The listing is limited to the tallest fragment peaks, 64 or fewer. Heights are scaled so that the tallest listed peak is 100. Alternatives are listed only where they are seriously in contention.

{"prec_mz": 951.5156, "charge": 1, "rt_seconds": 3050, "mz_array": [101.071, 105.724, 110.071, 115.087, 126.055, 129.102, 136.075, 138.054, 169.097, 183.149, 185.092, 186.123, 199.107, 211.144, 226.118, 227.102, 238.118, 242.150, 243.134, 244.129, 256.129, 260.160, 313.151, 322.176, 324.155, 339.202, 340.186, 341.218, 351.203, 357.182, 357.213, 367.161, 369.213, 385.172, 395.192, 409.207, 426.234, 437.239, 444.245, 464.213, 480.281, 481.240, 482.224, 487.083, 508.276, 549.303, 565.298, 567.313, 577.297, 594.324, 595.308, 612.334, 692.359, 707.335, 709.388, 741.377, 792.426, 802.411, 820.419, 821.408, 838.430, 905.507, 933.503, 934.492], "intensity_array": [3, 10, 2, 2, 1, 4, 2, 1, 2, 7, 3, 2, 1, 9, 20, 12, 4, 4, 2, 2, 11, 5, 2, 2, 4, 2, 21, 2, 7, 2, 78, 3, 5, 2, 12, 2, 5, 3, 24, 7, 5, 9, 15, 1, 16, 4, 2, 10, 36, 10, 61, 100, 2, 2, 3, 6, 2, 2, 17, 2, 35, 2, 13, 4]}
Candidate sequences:
#1 IPEPASPQL | very strong
Mods: none
Chemical formula: C43H70N10O14
Mass error: +1.1 ppm
Matched intensity: 89%
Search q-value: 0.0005
Taxon: Homo sapiens
Neutral mass: 950.508 Da
Labelled peaks:
mz,ion
101.071,immonium Q
169.097,PA internal
183.149,a2+
185.092,SP internal
199.107,PE-CO internal
211.144,b2+
226.118,PQ internal
227.102,PE internal
238.118,PAS-H2O internal
242.150,y2-H2O+
256.129,PAS internal
260.160,y2+
313.151,SPQ internal
324.155,PEP internal
339.202,y3-H2O+
340.186,b3+
357.213,y3+
385.172,EPAS internal
395.192,PEPA internal
426.234,y4-H2O+
437.239,b4+
444.245,y4+
480.281,a5+
481.240,PASPQ internal
482.224,PEPAS internal
508.276,b5+
567.313,a6+
577.297,b6-H2O+
594.324,y6-H2O+
595.308,b6+
612.334,y6+
692.359,b7+
741.377,y7+
792.426,a8+
802.411,b8-H2O+
820.419,b8+
821.408,y8-NH3+
838.430,y8+
933.503,parent-H2O+
934.492,parent-NH3+

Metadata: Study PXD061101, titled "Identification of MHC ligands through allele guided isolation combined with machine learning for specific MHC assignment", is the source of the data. In terms of species, the sample is from Homo sapiens. Sample details: strain: LP-1; material: cell line MHC class I immunopeptides; extract: 35% acetonitrile C18 elution. Prep note: protease digestion skipped. Tandem mass spectra were obtained on Q Exactive by means of HCD fragmentation.